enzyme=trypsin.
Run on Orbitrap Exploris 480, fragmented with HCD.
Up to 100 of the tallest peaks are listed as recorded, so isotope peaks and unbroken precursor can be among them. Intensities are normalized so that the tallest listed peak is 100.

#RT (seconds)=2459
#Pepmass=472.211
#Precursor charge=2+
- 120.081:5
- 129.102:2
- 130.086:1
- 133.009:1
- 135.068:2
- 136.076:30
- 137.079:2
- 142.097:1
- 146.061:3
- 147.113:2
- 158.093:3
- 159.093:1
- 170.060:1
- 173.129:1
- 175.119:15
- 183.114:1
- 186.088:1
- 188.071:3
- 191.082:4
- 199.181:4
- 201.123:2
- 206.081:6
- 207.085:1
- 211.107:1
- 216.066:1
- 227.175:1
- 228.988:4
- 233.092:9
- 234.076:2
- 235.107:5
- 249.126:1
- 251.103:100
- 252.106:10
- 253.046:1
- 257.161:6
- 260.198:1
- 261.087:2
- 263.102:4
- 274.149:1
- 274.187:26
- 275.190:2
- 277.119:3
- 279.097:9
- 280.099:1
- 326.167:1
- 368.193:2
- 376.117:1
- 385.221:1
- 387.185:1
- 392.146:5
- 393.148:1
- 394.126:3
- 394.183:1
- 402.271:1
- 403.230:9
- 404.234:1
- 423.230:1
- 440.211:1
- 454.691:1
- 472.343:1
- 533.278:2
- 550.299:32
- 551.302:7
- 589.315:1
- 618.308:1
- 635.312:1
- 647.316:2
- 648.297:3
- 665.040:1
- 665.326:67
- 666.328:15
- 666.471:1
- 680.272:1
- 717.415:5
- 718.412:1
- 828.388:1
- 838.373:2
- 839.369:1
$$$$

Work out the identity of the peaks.
175.119 y1 +R, 274.187 y2 +V, 403.230 y3 +E, 550.299 y4 +F, 665.326 y5 +D, 828.388 y6 +Y, 279.097 b2 +DY, 394.126 b3 +D, 158.093 y1-NH3, 257.161 y2-NH3, 385.221 y3-H2O, 647.316 y5-H2O, 648.297 y5-NH3, 261.087 b2-H2O, 376.117 b3-H2O, 251.103 a2, 235.107 int. DF-CO, 263.102 int. DF, 277.119 int. FE, 392.146 int. DFE, 120.081 Imm-F, 136.076 Imm-Y, 137.079 Imm-Y M+1, 252.106 a2 M+1, 275.190 y2 M+1, 280.099 b2 M+1, 393.148 int. DFE M+1, 404.234 y3 M+1, 551.302 y4 M+1, 666.328 y5 M+1

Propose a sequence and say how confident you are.
DYDFEVR (confidence 0.99)

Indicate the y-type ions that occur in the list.
y1, y2, y3, y4, y5 and y6.

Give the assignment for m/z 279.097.
The ion observed at m/z 279.097 is b2. It represents the first 2 residues (DY), charge 1+.